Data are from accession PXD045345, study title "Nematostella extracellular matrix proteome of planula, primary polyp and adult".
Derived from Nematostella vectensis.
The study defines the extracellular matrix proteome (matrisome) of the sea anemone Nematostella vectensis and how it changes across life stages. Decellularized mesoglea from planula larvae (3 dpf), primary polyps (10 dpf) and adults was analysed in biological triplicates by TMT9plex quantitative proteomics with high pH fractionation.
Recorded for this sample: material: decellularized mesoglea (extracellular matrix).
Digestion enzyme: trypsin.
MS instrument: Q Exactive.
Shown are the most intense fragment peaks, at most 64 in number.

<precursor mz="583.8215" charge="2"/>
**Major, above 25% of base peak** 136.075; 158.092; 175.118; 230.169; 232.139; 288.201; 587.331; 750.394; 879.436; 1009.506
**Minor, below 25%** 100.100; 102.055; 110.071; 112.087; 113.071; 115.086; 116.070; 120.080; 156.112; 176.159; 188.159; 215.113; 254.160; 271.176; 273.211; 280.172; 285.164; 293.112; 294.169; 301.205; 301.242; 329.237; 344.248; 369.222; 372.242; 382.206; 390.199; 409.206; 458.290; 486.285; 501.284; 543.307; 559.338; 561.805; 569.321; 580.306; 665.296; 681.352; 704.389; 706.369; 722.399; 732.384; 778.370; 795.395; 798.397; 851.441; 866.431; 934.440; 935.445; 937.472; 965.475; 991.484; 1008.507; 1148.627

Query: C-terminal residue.
That is arginine (R).

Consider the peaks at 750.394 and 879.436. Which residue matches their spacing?
A gap of 129.042 fits glutamate (E), residue mass 129.043.

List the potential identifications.
(+229.16)-AANTYELR
ID confidence: confident, 99%
Runners-up: none

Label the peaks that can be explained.
102.055: Imm-E, 112.087: Imm-R-NH3, 136.075: Imm-Y, 158.092: y1-NH3, 175.118: y1, 230.169: intact tag, 271.176: y2-NH3, 273.211: a1, 288.201: y2, 293.112: internal YE, 301.205: b1, 344.248: a2, 372.242: b2, 458.290: a3, 486.285: b3, 559.338: a4, 569.321: b4-H2O, 580.306: y4, 587.331: b4, 681.352: y5, 722.399: a5, 732.384: b5-H2O, 750.394: b5, 778.370: y6-NH3, 795.395: y6, 851.441: a6, 866.431: y7, 879.436: b6

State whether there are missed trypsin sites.
None.

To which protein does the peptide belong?
Uncharacterized protein (NEMVEDRAFT_v1g239906, A7RQ40), residues 117 to 124.